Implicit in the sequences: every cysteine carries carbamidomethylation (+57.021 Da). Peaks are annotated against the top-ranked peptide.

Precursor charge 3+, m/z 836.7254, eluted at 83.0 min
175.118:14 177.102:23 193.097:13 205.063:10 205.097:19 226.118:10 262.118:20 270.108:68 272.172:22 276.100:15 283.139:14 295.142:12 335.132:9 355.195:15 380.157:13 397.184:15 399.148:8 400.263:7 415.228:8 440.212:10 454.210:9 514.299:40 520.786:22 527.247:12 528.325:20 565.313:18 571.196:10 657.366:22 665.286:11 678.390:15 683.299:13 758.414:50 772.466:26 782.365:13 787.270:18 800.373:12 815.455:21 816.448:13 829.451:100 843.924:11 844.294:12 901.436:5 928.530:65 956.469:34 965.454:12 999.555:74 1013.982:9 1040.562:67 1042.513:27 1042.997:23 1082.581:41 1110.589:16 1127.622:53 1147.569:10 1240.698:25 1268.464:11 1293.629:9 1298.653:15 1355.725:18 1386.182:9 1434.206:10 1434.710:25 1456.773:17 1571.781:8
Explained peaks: y(1) (175.118), a(2) (177.102), b(2) (205.097), b(3) (262.118), internal GPD (270.108), y(2) (272.172), internal GPDE (399.148), y(3) (400.263), y(7)^2 (415.228), y(4) (528.325), internal PDEND (571.196), y(5) (657.366), y(6) (758.414), y(7) (829.451), y(17)^2 (965.454), y(9) (999.555), y(18)^2 (1013.982), y(10)-NH3 (1110.589), y(10) (1127.622), y(11) (1240.698), b(12) (1268.464), y(12) (1355.725), y(13) (1456.773)
Call: GFGYGPDENDTDIQAVATEQKPR
ID confidence: 99%
Modified residues: none
Formula: C107H162N30O40
Error: -0.8 ppm
Share of listed intensity explained: 46%
Backbone bonds with an ion: 16 of 22
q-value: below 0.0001
Protein match: RRAGC_D (MEDL_632, A0A8S3PP47)
Residues: 15-37
Order taken from the database: G1-F2, Y4-G5, D7-D10, A15-V16

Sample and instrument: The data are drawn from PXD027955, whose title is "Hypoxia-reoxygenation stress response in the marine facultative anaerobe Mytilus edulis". Sample origin: Mytilus edulis. Sample conditions: material: digestive gland mitochondria; extract: phosphoprotein enrichment; treatment: hypoxia-reoxygenation (10 min anoxia, 15 min reoxygenation). Digested with trypsin. Run on Q Exactive.